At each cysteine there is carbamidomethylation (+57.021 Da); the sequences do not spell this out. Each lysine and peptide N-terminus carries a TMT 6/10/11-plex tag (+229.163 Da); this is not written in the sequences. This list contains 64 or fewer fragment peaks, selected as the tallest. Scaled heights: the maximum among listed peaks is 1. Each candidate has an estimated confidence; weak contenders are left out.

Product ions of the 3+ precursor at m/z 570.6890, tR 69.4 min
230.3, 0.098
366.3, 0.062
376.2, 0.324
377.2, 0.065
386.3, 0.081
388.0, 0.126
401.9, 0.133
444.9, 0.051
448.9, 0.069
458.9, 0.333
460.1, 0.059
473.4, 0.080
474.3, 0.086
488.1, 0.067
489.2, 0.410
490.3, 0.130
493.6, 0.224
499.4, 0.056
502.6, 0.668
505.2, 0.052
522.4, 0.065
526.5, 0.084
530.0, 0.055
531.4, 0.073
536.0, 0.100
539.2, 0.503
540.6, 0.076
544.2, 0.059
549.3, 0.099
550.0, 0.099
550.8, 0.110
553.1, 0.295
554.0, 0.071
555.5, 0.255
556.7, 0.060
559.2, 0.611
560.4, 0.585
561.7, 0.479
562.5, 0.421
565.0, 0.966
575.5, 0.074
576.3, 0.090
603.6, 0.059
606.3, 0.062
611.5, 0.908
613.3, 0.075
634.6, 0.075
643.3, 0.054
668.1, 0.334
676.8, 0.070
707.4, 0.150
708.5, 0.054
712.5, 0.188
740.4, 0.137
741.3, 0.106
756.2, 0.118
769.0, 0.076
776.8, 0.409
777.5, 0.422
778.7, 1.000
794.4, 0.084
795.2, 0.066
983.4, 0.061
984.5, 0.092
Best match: KGSANSFAIK
ID confidence: very high, 99%
PTMs: only the fixed ones
Precursor error: +0.4 ppm
Explained intensity: 37%
Cleavages seen: 7 of 9
Protein's organism: Paratrimastix pyriformis
Measured neutral mass: 1709.045 Da
Peptide ends: one end was not made by the enzyme
Order not shown by the fragments: K1-S3
Marked peaks:
mz,ion
366.3,b3++
376.2,y1
377.2,y1 iso1
401.9,b4++
458.9,b5++
489.2,y2
493.6,b6-H2O++
502.6,b6++
565.0,precursor-H2O+++
576.3,b7++
611.5,b8++
668.1,b9++
707.4,y4
708.5,y4 iso1
794.4,y5

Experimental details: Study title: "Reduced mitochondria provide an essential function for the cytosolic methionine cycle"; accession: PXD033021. Biological source: Paratrimastix pyriformis. Experimental condition: material: cells; tmt channels: differential centrifugation subcellular fractions (LOPIT). Proteins were digested with trypsin. Recorded with CID fragmentation (instrument: Orbitrap Fusion). Expect fragment mass errors of up to 0.5 m/z.